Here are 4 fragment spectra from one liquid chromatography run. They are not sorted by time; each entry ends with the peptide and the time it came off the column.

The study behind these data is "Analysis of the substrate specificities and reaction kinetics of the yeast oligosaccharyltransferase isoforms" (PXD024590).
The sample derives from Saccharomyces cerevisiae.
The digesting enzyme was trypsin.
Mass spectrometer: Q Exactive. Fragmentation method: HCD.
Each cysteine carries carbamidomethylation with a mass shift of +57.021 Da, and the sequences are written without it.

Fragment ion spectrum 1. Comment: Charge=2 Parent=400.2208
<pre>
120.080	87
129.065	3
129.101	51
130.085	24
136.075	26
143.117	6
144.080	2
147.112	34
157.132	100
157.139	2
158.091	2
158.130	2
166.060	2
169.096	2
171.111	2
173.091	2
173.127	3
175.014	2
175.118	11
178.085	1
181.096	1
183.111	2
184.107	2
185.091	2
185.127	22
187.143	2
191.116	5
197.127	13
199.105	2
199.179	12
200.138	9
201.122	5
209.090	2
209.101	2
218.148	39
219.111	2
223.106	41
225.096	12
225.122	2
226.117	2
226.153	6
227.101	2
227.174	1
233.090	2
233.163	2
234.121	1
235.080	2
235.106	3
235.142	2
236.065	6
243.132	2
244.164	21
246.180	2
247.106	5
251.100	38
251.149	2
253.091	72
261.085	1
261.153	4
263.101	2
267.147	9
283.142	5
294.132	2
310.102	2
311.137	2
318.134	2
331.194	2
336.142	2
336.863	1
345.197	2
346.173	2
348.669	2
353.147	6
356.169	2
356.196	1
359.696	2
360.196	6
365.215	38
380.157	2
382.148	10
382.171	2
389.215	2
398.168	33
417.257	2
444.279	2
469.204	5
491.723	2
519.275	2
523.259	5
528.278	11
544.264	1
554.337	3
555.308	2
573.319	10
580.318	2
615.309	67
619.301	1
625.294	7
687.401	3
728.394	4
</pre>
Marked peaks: 147.112 = y1 +K | 218.148 = y2 +A | 365.215 = y3 +F | 528.278 = y4 +Y | 615.309 = y5 +S | 728.394 = y6 +L | 185.127 = b2 +AL | 129.101 = y1-H2O | 130.085 = y1-NH3 | 200.138 = y2-H2O | 201.122 = y2-NH3 | 157.132 = a2 | 244.164 = a3 | 191.116 = internal FA-CO | 219.111 = internal FA | 223.106 = internal SY-CO | 233.090 = internal SY-H2O | 251.100 = internal SY | 283.142 = internal YF-CO | 311.137 = internal YF | 380.157 = internal SYF-H2O | 382.171 = internal YFA | 398.168 = internal SYF | 469.204 = internal SYFA | 120.080 = imm(F) | 136.075 = imm(Y)
Sequence: ALSYFAK
Estimated probability: 99%
tR = 37.1 min

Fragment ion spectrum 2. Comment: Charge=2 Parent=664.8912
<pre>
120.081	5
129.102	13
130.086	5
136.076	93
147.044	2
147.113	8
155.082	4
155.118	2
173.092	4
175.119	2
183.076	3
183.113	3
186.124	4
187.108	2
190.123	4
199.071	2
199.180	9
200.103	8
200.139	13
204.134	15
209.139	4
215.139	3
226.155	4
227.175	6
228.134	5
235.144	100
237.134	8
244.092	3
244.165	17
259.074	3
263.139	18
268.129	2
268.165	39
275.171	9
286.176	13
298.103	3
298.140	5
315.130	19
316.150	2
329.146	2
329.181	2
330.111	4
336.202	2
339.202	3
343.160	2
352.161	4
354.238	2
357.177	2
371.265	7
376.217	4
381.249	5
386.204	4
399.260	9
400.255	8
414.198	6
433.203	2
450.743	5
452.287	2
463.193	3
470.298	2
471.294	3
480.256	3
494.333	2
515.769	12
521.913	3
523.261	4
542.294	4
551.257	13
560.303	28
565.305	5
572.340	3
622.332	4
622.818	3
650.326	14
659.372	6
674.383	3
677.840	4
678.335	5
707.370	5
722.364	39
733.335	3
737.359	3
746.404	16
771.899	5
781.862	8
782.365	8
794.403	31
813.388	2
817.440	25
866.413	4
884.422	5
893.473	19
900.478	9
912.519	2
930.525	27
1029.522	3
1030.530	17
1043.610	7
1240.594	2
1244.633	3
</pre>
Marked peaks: 147.113 = y1 +K | 244.165 = y2 +P | 400.255 = y3 +K[Formyl] | 471.294 = y4 +A | 572.340 = y5 +T | 659.372 = y6 +S | 746.404 = y7 +S | 817.440 = y8 +A | 930.525 = y9 +L | 1043.610 = y10 +I | 173.092 = b2 +AT | 286.176 = b3 +L | 399.260 = b4 +I | 129.102 = y1-H2O | 130.086 = y1-NH3 | 226.155 = y2-H2O | 912.519 = y9-H2O | 155.082 = b2-H2O | 268.165 = b3-H2O | 381.249 = b4-H2O | 494.333 = b5-H2O | 371.265 = a4 | 329.181 = internal TAK[Formyl]
Sequence: ATLILASSTAK[Formyl]PK
Estimated probability: 90%
tR = 49.8 min

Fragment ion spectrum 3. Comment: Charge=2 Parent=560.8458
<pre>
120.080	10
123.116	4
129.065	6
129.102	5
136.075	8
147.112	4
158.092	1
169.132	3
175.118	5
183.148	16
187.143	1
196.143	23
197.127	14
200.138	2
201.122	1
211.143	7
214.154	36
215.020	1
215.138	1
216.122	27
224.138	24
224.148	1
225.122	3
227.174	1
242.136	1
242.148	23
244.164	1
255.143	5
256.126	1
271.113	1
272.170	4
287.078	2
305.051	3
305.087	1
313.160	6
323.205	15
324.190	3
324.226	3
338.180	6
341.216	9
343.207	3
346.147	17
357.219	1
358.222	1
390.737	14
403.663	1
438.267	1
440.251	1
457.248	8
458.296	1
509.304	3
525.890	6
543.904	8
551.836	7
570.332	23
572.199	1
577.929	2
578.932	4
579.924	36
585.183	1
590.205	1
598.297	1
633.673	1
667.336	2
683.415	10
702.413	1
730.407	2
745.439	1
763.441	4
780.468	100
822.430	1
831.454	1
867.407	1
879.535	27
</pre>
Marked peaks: 175.118 = y1 +R | 272.170 = y2 +P | 343.207 = y3 +A | 457.248 = y4 +N | 570.332 = y5 +L | 683.415 = y6 +I | 780.468 = y7 +P | 390.737 = y7 2+ | 879.535 = y8 +V | 242.148 = b2 +QI | 341.216 = b3 +V | 438.267 = b4 +P | 158.092 = y1-NH3 | 255.143 = y2-NH3 | 763.441 = y7-NH3 | 224.138 = b2-H2O | 225.122 = b2-NH3 | 323.205 = b3-H2O | 324.190 = b3-NH3 | 214.154 = a2 | 551.836 = precursor-H2O 2+ | 169.132 = internal VP-CO | 183.148 = internal PI-CO | 197.127 = internal VP | 211.143 = internal PI | 227.174 = internal IL | 324.226 = internal PIL | 509.304 = internal PILNA
Sequence: QIVPILNAPR
Estimated probability: 99%
tR = 60.2 min

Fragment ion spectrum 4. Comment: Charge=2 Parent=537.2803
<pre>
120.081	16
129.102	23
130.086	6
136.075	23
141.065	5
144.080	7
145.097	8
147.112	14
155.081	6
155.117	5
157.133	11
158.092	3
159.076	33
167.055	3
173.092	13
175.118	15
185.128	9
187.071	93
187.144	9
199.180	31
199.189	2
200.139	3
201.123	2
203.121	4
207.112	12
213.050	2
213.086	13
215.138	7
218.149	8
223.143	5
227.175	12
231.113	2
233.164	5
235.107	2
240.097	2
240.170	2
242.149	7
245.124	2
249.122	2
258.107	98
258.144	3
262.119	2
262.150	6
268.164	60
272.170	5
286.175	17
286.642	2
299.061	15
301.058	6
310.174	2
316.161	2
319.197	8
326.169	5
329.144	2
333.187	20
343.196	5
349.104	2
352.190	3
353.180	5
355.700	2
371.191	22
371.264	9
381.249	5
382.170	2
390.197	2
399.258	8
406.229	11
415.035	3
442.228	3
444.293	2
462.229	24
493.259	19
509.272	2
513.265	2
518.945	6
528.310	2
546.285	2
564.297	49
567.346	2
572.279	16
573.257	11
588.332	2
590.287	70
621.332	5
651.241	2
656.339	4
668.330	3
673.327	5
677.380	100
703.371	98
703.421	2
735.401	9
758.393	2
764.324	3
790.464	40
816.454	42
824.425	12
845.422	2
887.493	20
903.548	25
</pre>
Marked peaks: 175.118 = y1 +R | 262.150 = y2 +S | 333.187 = y3 +A | 462.229 = y4 +E | 590.287 = y5 +Q | 703.371 = y6 +L | 352.190 = y6 2+ | 816.454 = y7 +L | 887.493 = y8 +A | 187.071 = b2 +DA | 258.107 = b3 +A | 371.191 = b4 +L | 158.092 = y1-NH3 | 245.124 = y2-NH3 | 316.161 = y3-NH3 | 572.279 = y5-H2O | 573.257 = y5-NH3 | 286.642 = y5-H2O 2+ | 240.097 = b3-H2O | 353.180 = b4-H2O | 159.076 = a2 | 343.196 = a4 | 157.133 = internal AL-CO | 185.128 = internal AL | 199.180 = internal LL-CO | 227.175 = internal LL | 242.149 = internal LQ | 329.144 = internal QEA | 442.228 = internal LQEA
Sequence: DAALLQEASR
Estimated probability: 90%
tR = 41.3 min